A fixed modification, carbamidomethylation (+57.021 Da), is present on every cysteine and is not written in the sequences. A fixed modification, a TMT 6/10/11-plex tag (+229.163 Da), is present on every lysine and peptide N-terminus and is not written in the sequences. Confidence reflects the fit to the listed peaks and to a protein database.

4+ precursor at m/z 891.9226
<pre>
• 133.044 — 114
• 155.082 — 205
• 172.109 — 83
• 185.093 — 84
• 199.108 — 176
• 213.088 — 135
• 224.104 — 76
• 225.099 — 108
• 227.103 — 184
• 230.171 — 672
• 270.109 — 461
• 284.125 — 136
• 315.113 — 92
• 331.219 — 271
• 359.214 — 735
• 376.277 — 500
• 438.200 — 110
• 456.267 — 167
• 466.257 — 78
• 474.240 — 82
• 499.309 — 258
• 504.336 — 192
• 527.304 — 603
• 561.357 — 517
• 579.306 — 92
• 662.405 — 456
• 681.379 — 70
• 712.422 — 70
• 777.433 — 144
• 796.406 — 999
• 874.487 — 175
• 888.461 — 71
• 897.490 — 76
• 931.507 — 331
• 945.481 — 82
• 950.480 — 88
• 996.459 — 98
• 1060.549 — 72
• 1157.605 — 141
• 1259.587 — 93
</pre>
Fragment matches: y1 (376.277), y2 (504.336), y3 (561.357), y4 (662.405), y5 (777.433), y6 (874.487), y7 (931.507), y7²⁺ (466.257), y8 (1060.549), y9 (1157.605), y9²⁺ (579.306), b1 (359.214), b2 (456.267), b3 (527.304), b5 (681.379), b6 (796.406), b8 (950.480), a1 (331.219), a3 (499.309), internal PG (155.082), internal SP (185.093), internal PE-CO (199.108), internal DP (213.088), internal PE (227.103), internal PGD (270.109), internal GPE (284.125), internal PGC (315.113), internal PAPGD (438.200), immonium C(cam) (133.044), whole tag (230.171)
Call: EPAPGDPGCGPEELRPPS[Phospho]PASPEGPDTGQK [low]; else EPAPGDPGCGPEELRPPSPAS[Phospho]PEGPDTGQK [low]
The peaks do not settle the modification site.
Observed mass: 3563.661 Da

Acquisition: Biological source: Mus musculus. Recorded for this sample: strain: C57BL/6J; material: pancreatic islets.